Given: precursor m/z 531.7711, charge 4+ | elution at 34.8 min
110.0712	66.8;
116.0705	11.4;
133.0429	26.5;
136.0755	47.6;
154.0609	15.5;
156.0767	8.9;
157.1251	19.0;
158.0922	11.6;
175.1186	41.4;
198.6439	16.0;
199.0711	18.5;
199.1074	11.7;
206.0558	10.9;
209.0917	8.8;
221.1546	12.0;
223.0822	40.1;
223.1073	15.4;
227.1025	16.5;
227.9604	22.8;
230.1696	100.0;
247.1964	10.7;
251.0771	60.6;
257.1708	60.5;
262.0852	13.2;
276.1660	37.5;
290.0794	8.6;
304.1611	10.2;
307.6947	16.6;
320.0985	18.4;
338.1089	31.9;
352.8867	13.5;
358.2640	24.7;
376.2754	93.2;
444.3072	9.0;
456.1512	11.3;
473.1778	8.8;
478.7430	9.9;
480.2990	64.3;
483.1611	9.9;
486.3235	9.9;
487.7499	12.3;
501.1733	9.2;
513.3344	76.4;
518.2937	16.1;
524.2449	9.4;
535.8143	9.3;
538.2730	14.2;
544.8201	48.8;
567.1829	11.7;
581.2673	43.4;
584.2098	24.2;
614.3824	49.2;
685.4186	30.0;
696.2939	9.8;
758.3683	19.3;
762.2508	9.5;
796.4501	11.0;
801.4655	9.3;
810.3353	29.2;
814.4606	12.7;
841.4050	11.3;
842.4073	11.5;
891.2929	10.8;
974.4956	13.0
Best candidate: [TMT6plex]-KK[TMT6plex]EDEPEGGDGGYER
ID confidence: 90%
Other contenders: K[TMT6plex]K[TMT6plex]EDEPEGGDGGYER (prob. 10%)
Calculated monoisotopic mass: 2123.0537 Da
Matched intensity: 29%
Cleavages seen: 9 of 14
Protein: Stretchin-Mlck, isoform R (Strn-Mlck, A1ZA73)
Observed mass: 2123.055 Da
Order not fixed by the main ion series: K2-D4, P6-E7, G12-Y13
Matched peaks, assuming the first: Imm-Y (136.08), y1-NH3 (158.09), y1 (175.12), tag ion (230.17), y2 (304.16), b1 (358.26), b4²⁺ (480.30), y4 (524.24), b5-H2O²⁺ (535.81), b5²⁺ (544.82), y5 (581.27), y6 (696.29), y8 (810.34)

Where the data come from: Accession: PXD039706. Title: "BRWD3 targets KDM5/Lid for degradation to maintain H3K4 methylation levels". The biological material was derived from Drosophila melanogaster. Recorded for this sample: material: embryos; time: 18-24 h after egg laying; extract: anti-HA immunoprecipitation; mixed conditions: BRWD3-HA IP and Oregon-R control IP, 3 replicates each. Enzyme used for proteolysis: trypsin. Note that the data were acquired on Orbitrap Fusion with HCD fragmentation.